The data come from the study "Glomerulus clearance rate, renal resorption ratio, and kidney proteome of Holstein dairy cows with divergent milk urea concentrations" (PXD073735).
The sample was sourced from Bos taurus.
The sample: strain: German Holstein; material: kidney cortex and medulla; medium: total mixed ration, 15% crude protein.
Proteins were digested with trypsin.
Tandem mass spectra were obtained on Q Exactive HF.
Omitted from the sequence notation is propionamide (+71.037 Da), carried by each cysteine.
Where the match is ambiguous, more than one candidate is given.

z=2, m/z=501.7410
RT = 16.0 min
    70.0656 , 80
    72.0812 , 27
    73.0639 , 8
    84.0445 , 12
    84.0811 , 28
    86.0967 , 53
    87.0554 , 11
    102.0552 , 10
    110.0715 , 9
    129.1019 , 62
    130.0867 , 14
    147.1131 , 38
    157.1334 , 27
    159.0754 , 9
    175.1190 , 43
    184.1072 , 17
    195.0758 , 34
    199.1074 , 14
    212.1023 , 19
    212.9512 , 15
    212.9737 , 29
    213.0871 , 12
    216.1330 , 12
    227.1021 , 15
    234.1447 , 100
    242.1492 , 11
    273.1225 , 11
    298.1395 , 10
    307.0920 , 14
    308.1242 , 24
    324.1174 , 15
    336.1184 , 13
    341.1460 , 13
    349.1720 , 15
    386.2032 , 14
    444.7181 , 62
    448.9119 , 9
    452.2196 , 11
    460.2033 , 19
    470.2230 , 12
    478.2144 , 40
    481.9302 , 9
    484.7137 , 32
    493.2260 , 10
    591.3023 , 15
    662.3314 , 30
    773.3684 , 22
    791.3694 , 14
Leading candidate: NPEAIEDSK
Estimated confidence: very strong, 99%
PTMs: none
Formula: C41H67N11O18
Theoretical neutral mass: 1001.4666 Da
Precursor mass error: +0.9 ppm
Share of listed intensity explained: 70%
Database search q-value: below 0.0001
Source protein: Cadherin-6 (CDH6, Q3SWX5)
Neutral mass: 1001.467 Da
Order taken from the database: none
Peaks accounted for: {"70.0656": "imm P", "84.0445": "imm E-H2O", "84.0811": "imm K-NH3", "86.0967": "imm L/I", "87.0554": "a1", "102.0552": "imm E", "129.1019": "y1-H2O", "130.0867": "y1-NH3", "147.1131": "y1", "184.1072": "a2", "195.0758": "b2-NH3", "199.1074": "internal PE-CO", "212.1023": "b2", "216.1330": "y2-H2O", "227.1021": "internal PE", "234.1447": "y2", "298.1395": "internal PEA", "324.1174": "b3-NH3", "341.1460": "b3", "349.1720": "y3", "444.7181": "y8²⁺", "460.2033": "y4-H2O", "478.2144": "y4", "493.2260": "precursor-NH3²⁺", "591.3023": "y5", "662.3314": "y6", "773.3684": "y7-H2O", "791.3694": "y7"}